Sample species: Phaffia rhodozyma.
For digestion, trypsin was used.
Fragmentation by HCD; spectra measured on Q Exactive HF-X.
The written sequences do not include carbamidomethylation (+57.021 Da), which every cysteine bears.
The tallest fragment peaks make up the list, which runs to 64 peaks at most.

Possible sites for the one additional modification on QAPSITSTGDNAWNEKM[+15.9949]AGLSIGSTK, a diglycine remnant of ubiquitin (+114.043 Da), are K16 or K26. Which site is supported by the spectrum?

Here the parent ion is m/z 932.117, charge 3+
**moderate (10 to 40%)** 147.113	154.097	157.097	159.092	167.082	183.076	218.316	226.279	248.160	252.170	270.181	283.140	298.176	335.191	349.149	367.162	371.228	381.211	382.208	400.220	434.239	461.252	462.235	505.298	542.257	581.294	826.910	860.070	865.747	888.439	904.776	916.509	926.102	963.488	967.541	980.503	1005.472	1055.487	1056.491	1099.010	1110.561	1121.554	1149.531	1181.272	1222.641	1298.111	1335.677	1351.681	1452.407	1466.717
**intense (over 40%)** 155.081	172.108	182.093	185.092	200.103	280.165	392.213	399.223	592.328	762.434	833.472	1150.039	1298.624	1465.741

Looking at y4 at 392.213, y6 at 592.328 and y9 at 833.472, the match is with K16, not with K26. Modified at K16: QAPSITSTGDNAWNEK[+114.0429]M[+15.9949]AGLSIGSTK.

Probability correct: 99%
Ion assignments:
- 147.113: y1
- 157.097: internal PS-CO
- 159.092: y3-H2O²⁺
- 167.082: internal PS-H2O
- 172.108: a2
- 182.093: b2-H2O
- 183.076: b2-NH3
- 185.092: internal PS
- 200.103: b2
- 248.160: y2
- 280.165: internal PSI-H2O
- 298.176: internal PSI
- 335.191: y3
- 367.162: b4-NH3
- 371.228: internal GLSI
- 392.213: y4
- 399.223: internal PSIT
- 505.298: y5
- 581.294: b6-NH3
- 592.328: y6
- 762.434: y8
- 833.472: y9
- 865.747: y24³⁺
- 916.509: y10-CH4SO
- 926.102: p-H2O³⁺
- 963.488: y10-NH3
- 980.503: y10
- 1055.487: y19²⁺
- 1099.010: y20²⁺
- 1149.531: y21²⁺
- 1150.039: y21²⁺ 13C
- 1222.641: y11
- 1298.111: y24²⁺
- 1298.624: y24²⁺ 13C
- 1351.681: y12
- 1465.741: y13